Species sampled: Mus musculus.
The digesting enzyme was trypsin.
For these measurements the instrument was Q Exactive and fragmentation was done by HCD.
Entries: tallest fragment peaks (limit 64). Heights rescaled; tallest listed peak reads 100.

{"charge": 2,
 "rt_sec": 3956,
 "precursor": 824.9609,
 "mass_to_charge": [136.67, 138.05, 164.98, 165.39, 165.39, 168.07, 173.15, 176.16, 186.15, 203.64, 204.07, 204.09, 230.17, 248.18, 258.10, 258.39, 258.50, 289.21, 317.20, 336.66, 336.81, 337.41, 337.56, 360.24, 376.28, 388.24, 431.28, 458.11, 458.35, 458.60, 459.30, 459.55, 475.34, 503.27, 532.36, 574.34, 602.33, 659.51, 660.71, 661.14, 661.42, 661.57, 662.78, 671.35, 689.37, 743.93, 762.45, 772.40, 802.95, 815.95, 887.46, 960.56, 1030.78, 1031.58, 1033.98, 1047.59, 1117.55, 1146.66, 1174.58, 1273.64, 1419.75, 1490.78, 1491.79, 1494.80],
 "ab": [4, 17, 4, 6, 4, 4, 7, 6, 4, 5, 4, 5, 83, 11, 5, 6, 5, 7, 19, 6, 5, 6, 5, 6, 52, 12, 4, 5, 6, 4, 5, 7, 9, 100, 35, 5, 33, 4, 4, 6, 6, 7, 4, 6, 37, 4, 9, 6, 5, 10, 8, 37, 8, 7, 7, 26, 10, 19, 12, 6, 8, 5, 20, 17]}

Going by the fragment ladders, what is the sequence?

In neutral form, the 2+ precursor at m/z 824.9609 has a mass of 1647.907 Da.

y series, read from the C-terminus, beginning at water plus a proton (19.018):
y1 376.28: +357.26 = K(+229.16)
y2 475.34: +99.06 = V
y3 532.36: +57.02 = G
y5 762.45: +230.09 = a gap consistent with E + T, or M + V
y7 960.56: +198.11 = a gap consistent with P + T
y8 1047.59: +87.03 = S
y9 1146.66: +99.07 = V
From the last y ion to the whole peptide (MH+): 502.25 = a gap consistent with S + W, after taking off the terminal +229.16

Start at 1.007 (a proton) and follow the b series from the N-terminus:
b1 317.20: +316.19 = S with the terminal +229.16
b2 388.24: +71.04 = A
b3 503.27: +115.03 = D
b4 602.33: +99.06 = V
b5 689.37: +87.04 = S
b7 887.46: +198.09 = a gap consistent with P + T
b9 1117.55: +230.09 = a gap consistent with E + T, or M + V
b10 1174.58: +57.03 = G
b11 1273.64: +99.06 = V
Spacing between the final b ion and MH+ minus water: 357.26 = K(+229.16)

Putting the steps together: (tmt)-SADVS<198.09><230.09>GVK(tmt). This is not a full sequence.

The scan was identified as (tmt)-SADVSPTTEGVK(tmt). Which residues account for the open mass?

The gap of 198.09 is PT, calculated 198.100.
The gap of 230.09 is TE, calculated 230.090.
The whole peptide comes to 1647.909 Da, against 1647.907 measured.

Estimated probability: 99%
Interpreted peaks:
230.17  whole tag
289.21  a1+
317.20  b1+
360.24  a2+
376.28  y1+
388.24  b2+
475.34  y2+
503.27  b3+
532.36  y3+
574.34  a4+
602.33  b4+
671.35  b5-H2O+
689.37  b5+
762.45  y5+
815.95  prec-H2O++
887.46  b7+
960.56  y7+
1047.59  y8+
1117.55  b9+
1146.66  y9+
1174.58  b10+
1273.64  b11+